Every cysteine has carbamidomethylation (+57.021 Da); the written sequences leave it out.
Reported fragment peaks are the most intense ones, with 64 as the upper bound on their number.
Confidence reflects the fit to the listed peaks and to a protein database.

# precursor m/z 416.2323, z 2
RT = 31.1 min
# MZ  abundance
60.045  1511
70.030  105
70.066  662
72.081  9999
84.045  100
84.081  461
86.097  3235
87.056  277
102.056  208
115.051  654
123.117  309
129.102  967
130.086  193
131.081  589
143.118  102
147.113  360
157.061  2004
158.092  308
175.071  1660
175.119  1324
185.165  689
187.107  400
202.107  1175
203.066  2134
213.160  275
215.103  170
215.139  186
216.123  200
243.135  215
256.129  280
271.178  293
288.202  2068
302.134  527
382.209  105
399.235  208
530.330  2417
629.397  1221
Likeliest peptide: SDVIEIR
Certainty: probable, 95%
Elemental formula: C35H62N10O13
Calculated monoisotopic mass: 830.4498 Da
Mass error: +0.3 ppm
Share of listed intensity explained: 78%
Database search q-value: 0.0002
Precursor neutral mass: 830.450 Da
Interpreted peaks:
mz,ion
175.12,y1+
288.20,y2+
530.33,y4+
629.40,y5+
203.07,b2+
302.13,b3+
158.09,y1-NH3+
271.18,y2-NH3+
399.24,y3-H2O+
60.05,a1+
175.07,a2+
185.17,internal-VI-CO
187.11,internal-DV-CO
213.16,internal-VI
215.10,internal-DV
215.14,internal-IE-CO
243.14,internal-IE
72.08,imm. V
84.05,imm. E-H2O
86.10,imm. L/I
102.06,imm. E

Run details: Species sampled: Escherichia coli. The study compares the proteome and transcriptome of Escherichia coli grown at 37°C and at febrile 42°C to explain why motility drops at high temperature. Proteomes were measured by data-independent acquisition, with a project-specific spectral library built from a pooled peptide sample split into high-pH fractions. Sample conditions: run type: fraction series; material: cells; pool: peptides of all growth temperatures (37°C and 42°C); extract: high pH reversed-phase peptide fraction. Cleaved with trypsin. The mass spectrometer was Q Exactive.